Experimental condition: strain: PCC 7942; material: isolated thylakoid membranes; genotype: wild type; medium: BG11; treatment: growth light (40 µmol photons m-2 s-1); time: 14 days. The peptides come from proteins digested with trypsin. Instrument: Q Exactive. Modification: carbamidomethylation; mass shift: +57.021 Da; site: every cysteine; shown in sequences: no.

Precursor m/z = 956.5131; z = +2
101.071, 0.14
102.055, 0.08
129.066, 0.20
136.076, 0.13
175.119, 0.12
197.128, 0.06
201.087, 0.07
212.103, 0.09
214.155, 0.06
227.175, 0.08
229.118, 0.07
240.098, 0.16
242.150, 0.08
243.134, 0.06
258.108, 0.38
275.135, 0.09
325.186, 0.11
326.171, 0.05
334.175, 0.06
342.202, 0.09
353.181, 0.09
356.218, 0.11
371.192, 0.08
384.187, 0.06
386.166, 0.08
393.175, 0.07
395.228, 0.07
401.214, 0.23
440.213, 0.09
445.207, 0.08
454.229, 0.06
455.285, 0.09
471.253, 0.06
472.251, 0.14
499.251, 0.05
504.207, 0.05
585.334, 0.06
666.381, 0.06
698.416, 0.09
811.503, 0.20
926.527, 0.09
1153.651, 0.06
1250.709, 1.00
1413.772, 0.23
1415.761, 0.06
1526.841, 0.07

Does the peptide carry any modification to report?
None to report.

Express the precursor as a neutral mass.
Applying (m/z − 1.00728) × 2 yields 1911.012 Da.

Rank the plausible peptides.
#1 GAEQLYPNLDILLAPER (confidence 99%)

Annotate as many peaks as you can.
ion	m/z
y1	175.119
y3	401.214
y4	472.251
y5	585.334
y6	698.416
y7	811.503
y8	926.527
y10	1153.651
y11	1250.709
y12	1413.772
b2	129.066
b3	258.108
b4	386.166
b5	499.251
y3-NH3	384.187
b3-H2O	240.098
a2	101.071
a5	471.253
internal-AE	201.087
internal-PN	212.103
internal-QL-CO	214.155
internal-IL	227.175
internal-LD	229.118
internal-QL	242.150
internal-PNL	325.186
internal-LDI	342.202
internal-EQL-H2O	353.181
internal-EQL	371.192
internal-PNLD	440.213
internal-LDIL	455.285
internal-PNLDIL	666.381
imm E	102.055
imm Y	136.076

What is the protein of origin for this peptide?
Peptidase M50 domain-containing protein (Synpcc7942_2576, Q31K13), residues 240 to 256 (shared; other genes: 1).